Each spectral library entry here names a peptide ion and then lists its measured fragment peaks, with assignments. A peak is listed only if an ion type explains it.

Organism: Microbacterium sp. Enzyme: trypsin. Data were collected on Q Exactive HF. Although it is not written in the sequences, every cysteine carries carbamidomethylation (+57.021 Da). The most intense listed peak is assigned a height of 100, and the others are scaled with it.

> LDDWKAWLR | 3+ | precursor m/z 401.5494
mz=84.081 int=14 <K-NH3 immonium>
mz=86.097 int=100 <L/I immonium>
mz=159.092 int=55 <W immonium>
mz=175.119 int=15 <y1>
mz=201.123 int=6 <a2>
mz=229.118 int=5 <b2>
mz=474.284 int=15 <y3>
mz=545.321 int=46 <y4>
mz=673.417 int=24 <y5>
Confidence: 0.99